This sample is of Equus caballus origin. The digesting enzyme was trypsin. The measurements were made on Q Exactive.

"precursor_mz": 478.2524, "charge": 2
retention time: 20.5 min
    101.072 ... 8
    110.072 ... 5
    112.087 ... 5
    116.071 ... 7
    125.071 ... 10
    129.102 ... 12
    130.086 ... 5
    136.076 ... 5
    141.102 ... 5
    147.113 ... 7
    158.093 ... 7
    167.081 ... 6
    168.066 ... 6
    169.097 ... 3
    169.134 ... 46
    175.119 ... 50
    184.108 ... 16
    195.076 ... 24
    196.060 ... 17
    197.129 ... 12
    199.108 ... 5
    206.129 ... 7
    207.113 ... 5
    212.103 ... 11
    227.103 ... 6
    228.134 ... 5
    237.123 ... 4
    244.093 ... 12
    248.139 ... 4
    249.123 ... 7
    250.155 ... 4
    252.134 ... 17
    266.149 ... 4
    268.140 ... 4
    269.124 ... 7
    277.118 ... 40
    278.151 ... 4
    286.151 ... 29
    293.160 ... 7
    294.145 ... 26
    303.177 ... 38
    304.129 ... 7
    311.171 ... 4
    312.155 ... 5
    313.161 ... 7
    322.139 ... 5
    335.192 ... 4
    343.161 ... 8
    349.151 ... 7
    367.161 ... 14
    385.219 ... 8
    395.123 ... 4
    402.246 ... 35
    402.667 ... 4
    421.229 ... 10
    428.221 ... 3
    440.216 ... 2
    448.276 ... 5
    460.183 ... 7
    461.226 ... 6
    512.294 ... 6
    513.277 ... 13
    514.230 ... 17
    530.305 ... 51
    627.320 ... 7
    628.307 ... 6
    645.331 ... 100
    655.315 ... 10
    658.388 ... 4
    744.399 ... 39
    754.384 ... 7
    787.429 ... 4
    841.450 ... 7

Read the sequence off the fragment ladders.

Neutral mass 954.490 Da (precursor m/z 478.2524, 2+).

y ladder, starting at 19.018 for water plus a proton, read from the C-terminus:
y1 175.119: +156.101 = R
y2 303.177: +128.058 = Q
y3 402.246: +99.069 = V
y4 530.305: +128.059 = Q
y5 645.331: +115.026 = D
y6 744.399: +99.068 = V
y7 841.450: +97.051 = P
Delta mass, final y ion to intact peptide (MH+): 114.05 = N

b-ion series, N-terminus onward, starting at 1.007 (a proton):
b2 212.103: +211.096 = a gap consistent with N + P
b3 311.171: +99.068 = V

The peptide NPVDQVQR is the match, with a theoretical mass of 954.488 Da.

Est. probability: 99%
Explained peaks: immonium Q at 101.072 | immonium R-NH3 at 112.087 | y1-NH3 at 158.093 | int PV-CO at 169.134 | y1 at 175.119 | a2 at 184.108 | b2-NH3 at 195.076 | int PV at 197.129 | b2 at 212.103 | int QV at 228.134 | int DQ at 244.093 | y2-NH3 at 286.151 | b3-H2O at 293.160 | b3-NH3 at 294.145 | y2 at 303.177 | b3 at 311.171 | int PVD at 312.155 | int VDQ at 343.161 | y3-NH3 at 385.219 | y3 at 402.246 | y7++ at 421.229 | int PVDQ at 440.216 | y4-H2O at 512.294 | y4-NH3 at 513.277 | y4 at 530.305 | y5-H2O at 627.320 | y5-NH3 at 628.307 | y5 at 645.331 | y6 at 744.399 | y7 at 841.450